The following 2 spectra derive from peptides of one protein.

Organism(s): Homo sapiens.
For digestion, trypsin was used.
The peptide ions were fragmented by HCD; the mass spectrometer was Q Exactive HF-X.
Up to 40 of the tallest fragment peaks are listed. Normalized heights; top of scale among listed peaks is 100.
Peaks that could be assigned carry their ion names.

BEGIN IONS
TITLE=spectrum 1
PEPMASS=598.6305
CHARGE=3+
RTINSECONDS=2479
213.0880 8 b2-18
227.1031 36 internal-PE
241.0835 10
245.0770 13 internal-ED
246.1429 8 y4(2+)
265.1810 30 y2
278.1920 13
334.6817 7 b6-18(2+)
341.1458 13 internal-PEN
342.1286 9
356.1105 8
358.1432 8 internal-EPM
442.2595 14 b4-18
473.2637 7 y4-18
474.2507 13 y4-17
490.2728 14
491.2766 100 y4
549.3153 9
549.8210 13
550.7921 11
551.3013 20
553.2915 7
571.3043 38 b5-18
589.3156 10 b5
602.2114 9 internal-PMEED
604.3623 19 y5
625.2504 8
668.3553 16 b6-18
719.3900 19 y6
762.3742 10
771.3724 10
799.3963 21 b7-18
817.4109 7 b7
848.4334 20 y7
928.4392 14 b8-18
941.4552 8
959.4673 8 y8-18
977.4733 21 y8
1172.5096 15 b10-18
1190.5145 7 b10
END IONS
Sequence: ETK[Label:2H(4)]PEPMEEDLPENK[Label:2H(4)] (99%)

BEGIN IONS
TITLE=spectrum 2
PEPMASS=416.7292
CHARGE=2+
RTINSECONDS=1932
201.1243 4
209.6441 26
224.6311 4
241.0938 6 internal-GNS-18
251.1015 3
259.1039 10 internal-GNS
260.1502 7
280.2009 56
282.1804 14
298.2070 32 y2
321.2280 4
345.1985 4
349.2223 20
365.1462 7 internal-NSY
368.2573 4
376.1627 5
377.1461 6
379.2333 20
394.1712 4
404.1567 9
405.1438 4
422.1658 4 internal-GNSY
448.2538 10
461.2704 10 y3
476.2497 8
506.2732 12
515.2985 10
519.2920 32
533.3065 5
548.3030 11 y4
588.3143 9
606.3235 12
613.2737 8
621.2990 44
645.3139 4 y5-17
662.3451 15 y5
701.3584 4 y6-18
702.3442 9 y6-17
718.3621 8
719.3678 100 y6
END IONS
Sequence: IGNSYFK[Label:2H(4)] (99%)

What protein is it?
Stress-induced-phosphoprotein 1 (STIP1, P31948).

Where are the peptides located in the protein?
ETKPEPMEEDLPENK (208-222), IGNSYFK (306-312).

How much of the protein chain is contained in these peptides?
Together they cover 22 out of 543 residues (4%).